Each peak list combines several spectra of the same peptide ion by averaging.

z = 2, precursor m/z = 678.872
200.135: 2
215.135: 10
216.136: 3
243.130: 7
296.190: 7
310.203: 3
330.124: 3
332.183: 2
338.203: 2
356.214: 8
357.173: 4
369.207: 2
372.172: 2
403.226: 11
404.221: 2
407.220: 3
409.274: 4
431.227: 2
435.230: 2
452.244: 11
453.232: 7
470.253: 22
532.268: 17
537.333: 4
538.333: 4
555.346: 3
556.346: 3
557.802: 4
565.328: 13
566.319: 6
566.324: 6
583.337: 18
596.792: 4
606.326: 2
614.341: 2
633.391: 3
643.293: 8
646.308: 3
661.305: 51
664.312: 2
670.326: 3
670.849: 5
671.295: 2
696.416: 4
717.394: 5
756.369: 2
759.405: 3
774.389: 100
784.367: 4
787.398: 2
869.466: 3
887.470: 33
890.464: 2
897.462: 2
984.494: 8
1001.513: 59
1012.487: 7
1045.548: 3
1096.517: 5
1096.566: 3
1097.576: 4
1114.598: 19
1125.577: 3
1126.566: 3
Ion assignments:
332.183: y3
403.226: y4
532.268: y5
661.305: y6
774.389: y7
887.470: y8
1001.513: y9
1114.598: y10
557.802: y10(2+)
614.341: y11(2+)
243.130: b2
356.214: b3
470.253: b4
583.337: b5
696.416: b6
643.293: y6-18
756.369: y7-18
869.466: y8-18
435.230: y8-18(2+)
984.494: y9-17
1097.576: y10-17
338.203: b3-18
452.244: b4-18
453.232: b4-17
565.328: b5-18
566.319: b5-17
215.135: a2
555.346: a5
330.124: EEA internal
372.172: LEE internal
216.136: a2 isotope
566.324: b5-18 isotope
Proposed sequence: ELINILEEAGQK
Certainty: 0.99
Alternatives: -
Modifications: none | Molecular formula: C59H101N15O21 | Explained intensity: 81% | Cleavages seen: 9 of 11 | Residues whose order the peaks leave open: G10-K12

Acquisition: The sample analysed here came from Zea mays. Which fragmentation method? CID.